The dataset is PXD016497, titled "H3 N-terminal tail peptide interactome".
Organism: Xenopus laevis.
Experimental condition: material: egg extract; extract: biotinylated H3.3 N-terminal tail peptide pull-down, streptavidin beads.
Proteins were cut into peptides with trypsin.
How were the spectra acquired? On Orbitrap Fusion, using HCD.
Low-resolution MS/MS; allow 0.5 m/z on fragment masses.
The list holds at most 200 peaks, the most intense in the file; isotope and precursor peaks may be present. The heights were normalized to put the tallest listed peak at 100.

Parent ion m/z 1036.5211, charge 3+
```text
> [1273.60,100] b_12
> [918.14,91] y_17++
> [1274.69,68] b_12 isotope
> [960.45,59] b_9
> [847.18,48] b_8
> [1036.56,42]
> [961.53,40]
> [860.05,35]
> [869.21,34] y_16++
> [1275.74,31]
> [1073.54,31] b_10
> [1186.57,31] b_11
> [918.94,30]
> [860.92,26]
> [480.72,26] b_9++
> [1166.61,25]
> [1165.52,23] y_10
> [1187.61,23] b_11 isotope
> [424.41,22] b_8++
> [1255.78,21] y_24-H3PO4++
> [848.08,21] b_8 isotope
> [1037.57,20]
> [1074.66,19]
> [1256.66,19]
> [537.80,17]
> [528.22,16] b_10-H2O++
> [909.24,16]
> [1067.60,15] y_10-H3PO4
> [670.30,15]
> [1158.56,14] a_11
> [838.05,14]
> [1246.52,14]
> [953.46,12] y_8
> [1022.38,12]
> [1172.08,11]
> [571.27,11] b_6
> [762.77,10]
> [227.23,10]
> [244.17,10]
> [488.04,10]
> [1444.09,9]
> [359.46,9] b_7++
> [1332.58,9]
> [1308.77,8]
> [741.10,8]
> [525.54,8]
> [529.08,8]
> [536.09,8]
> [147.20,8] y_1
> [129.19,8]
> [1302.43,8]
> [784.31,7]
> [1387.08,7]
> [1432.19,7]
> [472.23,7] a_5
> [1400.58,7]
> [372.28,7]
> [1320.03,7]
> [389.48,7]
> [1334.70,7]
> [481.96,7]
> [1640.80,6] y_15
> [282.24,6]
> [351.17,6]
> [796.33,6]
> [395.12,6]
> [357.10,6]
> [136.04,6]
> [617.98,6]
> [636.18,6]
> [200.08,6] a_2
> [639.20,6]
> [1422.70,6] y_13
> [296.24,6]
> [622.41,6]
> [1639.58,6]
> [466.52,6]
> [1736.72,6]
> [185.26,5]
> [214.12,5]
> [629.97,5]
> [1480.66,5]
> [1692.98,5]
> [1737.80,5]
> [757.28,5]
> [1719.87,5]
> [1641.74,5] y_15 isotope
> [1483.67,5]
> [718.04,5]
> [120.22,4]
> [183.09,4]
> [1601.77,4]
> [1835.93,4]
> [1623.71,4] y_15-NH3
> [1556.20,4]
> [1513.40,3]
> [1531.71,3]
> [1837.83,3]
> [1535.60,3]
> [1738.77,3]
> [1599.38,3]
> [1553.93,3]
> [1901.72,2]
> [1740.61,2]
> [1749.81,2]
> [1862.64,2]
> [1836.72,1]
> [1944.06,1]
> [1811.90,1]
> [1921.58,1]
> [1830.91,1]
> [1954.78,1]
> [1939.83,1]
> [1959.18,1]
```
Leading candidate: RASGQAFELILSPPSMDAAPDLSITS[+79.9663]PKK
Conf.: 0.65
Other contenders: RASGQAFELILSPPSMDAAPDLSIT[+79.9663]SPKK 0.20; RASGQAFELILSPPSMDAAPDLS[+79.9663]ITSPKK 0.10
These differ only in where the modification sits.
Observed mass: 3106.541 Da